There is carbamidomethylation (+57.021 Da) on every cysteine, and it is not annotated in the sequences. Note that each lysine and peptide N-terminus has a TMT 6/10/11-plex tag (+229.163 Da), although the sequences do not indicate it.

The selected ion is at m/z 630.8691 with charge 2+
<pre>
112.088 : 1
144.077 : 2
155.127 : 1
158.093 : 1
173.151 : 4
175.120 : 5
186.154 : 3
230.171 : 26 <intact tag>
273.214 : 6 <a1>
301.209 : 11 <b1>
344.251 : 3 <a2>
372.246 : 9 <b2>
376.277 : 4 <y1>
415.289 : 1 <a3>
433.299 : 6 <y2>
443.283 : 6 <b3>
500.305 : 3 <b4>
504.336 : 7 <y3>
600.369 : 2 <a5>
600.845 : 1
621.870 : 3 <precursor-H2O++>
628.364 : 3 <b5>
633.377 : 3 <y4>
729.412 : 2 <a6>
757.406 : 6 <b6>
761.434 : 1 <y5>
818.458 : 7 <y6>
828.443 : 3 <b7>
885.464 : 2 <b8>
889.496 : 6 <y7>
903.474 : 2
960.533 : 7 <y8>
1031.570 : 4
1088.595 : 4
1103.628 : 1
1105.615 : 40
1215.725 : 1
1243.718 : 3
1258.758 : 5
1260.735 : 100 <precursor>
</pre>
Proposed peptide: AAAGQEAGK
P(correct): 99%
Chemical formula: C48[13C]8H95N13[15N]2O17 | Calculated monoisotopic mass: 1259.7239 Da | Precursor error: -0.2 ppm | Bonds covered: 8 of 8 | Protein's organism: Cupriavidus necator | Measured neutral mass: 1259.724 Da | Order not fixed by the main ion series: none

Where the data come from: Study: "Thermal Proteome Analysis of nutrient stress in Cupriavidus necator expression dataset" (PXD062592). Source organism: Cupriavidus necator H16. Recorded for this sample: strain: H16; material: cells. Digested with trypsin. Instrument: Q Exactive. Peaks come from MaxQuant's processed lists, in which most multiply charged fragments are given as 1+.